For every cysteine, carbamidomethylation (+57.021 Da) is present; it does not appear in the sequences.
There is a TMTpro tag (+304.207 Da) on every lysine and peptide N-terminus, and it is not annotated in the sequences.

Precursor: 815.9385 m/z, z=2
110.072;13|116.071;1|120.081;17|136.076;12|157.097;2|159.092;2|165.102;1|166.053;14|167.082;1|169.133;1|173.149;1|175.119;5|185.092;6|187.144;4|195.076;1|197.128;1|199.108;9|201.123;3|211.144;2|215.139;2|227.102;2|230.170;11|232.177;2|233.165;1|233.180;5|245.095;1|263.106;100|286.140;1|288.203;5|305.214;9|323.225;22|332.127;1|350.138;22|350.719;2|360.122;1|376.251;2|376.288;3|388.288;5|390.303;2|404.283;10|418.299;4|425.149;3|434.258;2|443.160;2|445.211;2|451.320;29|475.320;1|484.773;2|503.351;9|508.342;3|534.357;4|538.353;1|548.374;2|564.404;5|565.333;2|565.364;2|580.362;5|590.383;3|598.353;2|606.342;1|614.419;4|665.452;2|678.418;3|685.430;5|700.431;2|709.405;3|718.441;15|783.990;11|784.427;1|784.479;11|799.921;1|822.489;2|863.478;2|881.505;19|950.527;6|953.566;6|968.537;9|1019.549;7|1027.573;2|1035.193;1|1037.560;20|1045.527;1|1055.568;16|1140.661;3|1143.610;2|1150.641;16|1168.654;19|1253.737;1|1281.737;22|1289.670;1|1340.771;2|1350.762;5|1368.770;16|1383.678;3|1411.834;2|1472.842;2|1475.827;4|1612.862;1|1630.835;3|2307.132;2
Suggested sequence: VVSQYSSLLSPM(ox) (prob. 95%)
Chemical formula: C66[13C]7H120N14[15N]2O23S; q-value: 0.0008; Protein's organism: Python bivittatus; Measured neutral mass: 1629.862 Da; Stretches of unproven order: none
Assignments:
- 136.076: imm. Y
- 157.097: int(SP-CO)
- 166.053: y1
- 167.082: int(SP-H2O)
- 185.092: int(SP)
- 199.108: y2-CH4SO
- 201.123: int(SL)
- 245.095: y2-H2O
- 263.106: y2
- 286.140: y3-CH4SO
- 305.214: intact tag
- 332.127: y3-H2O
- 350.138: y3
- 376.288: a1
- 404.283: b1
- 445.211: y4-H2O
- 503.351: b2
- 590.383: b3
- 700.431: b4-H2O
- 718.441: b4
- 881.505: b5
- 950.527: b6-H2O
- 968.537: b6
- 1027.573: a7
- 1037.560: b7-H2O
- 1055.568: b7
- 1140.661: a8
- 1150.641: b8-H2O
- 1168.654: b8
- 1253.737: a9
- 1281.737: b9
- 1340.771: a10
- 1350.762: b10-H2O
- 1368.770: b10

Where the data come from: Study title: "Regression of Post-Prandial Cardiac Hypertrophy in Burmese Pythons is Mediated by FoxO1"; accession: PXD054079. Sample: Python bivittatus. The sample: material: heart ventricle tissue; mixed: pooled feeding timepoints (TMT multiplex). The protease here was trypsin. The mass spectrometer used for acquisition was Q Exactive HF-X. Note that fragments of known charge are reported as if singly charged.